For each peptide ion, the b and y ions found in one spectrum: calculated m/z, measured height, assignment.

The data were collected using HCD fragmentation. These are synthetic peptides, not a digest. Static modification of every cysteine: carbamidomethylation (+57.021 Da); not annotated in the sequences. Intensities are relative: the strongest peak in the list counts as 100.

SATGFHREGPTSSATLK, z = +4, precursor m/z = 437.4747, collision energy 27
147.113 (I=27) y1
159.076 (I=21) b2
216.644 (I=2) y4^2+
260.124 (I=3) b3
260.160 (I=2) y5^2+
260.197 (I=7) y2
361.245 (I=14) y3
402.727 (I=3) y8^2+
428.562 (I=4) y12^3+
432.282 (I=14) y4
472.223 (I=7) b9^2+
477.584 (I=4) y13^3+
496.592 (I=11) y14^3+
519.314 (I=20) y5
520.749 (I=2) b10^2+
530.274 (I=100) y15^3+
553.953 (I=27) y16^3+
571.273 (I=6) b11^2+
573.809 (I=9) y11^2+
606.346 (I=16) y6
614.789 (I=8) b12^2+
642.339 (I=20) y12^2+
658.305 (I=3) b13^2+
693.823 (I=1) b14^2+
707.393 (I=3) y7
715.873 (I=4) y13^2+
744.384 (I=11) y14^2+
861.468 (I=1) y9

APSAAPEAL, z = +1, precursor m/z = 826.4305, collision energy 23
256.129 (I=1) b3
327.166 (I=6) b4
398.203 (I=52) b5
429.234 (I=100) y4
495.256 (I=4) b6
500.271 (I=13) y5
571.309 (I=3) y6
624.299 (I=15) b7
658.341 (I=3) y7
695.336 (I=35) b8
755.393 (I=3) y8

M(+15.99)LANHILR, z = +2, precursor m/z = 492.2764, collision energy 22
175.119 (I=28) y1
261.127 (I=43) b2
288.203 (I=22) y2
332.164 (I=26) b3
362.217 (I=20) y6^2+
401.287 (I=13) y3
418.759 (I=6) y7^2+
446.207 (I=7) b4
538.346 (I=21) y4
583.266 (I=9) b5
652.389 (I=46) y5
696.350 (I=13) b6
723.426 (I=100) y6
809.434 (I=16) b7
836.510 (I=12) y7

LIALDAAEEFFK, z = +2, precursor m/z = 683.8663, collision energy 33
147.113 (I=11) y1
227.175 (I=100) b2
294.181 (I=21) y2
298.213 (I=57) b3
411.297 (I=2) b4
441.250 (I=26) y3
570.292 (I=18) y4
699.335 (I=13) y5
770.372 (I=21) y6
841.409 (I=31) y7
956.436 (I=55) y8
1069.520 (I=35) y9
1140.557 (I=98) y10
1253.641 (I=5) y11

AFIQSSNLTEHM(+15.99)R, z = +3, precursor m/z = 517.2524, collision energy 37
175.119 (I=23) y1
219.113 (I=100) b2
230.110 (I=2) y3^2+
322.154 (I=18) y2
332.197 (I=7) b3
345.155 (I=6) y5^2+
401.697 (I=8) y6^2+
458.719 (I=9) y7^2+
459.213 (I=43) y3
502.235 (I=11) y8^2+
545.751 (I=24) y9^2+
588.256 (I=39) y4
609.780 (I=8) y10^2+
634.320 (I=5) b6
666.322 (I=3) y11^2+
689.304 (I=76) y5
748.362 (I=5) b7
802.388 (I=22) y6
916.431 (I=13) y7
1003.463 (I=14) y8
1090.495 (I=28) y9

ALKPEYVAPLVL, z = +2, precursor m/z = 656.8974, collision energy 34
132.102 (I=10) y1
185.128 (I=3) b2
231.170 (I=41) y2
313.223 (I=3) b3
344.254 (I=1) y3
351.695 (I=2) b6^2+
401.229 (I=12) b7^2+
410.276 (I=3) b4
436.747 (I=22) b8^2+
441.307 (I=20) y4
485.274 (I=16) b9^2+
512.344 (I=4) y5
539.319 (I=4) b5
541.816 (I=2) b10^2+
702.382 (I=19) b6
801.451 (I=32) b7
872.488 (I=100) b8
969.540 (I=4) b9
1082.625 (I=53) b10
1181.693 (I=3) b11

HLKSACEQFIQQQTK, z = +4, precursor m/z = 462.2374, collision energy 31
147.113 (I=44) y1
248.160 (I=24) y2
251.150 (I=33) b2
349.176 (I=3) b6^2+
376.219 (I=13) y3
477.727 (I=93) b8^2+
504.278 (I=46) y4
551.261 (I=63) b9^2+
607.803 (I=6) b10^2+
632.336 (I=100) y5
745.420 (I=12) y6
826.388 (I=13) b7
954.446 (I=11) b8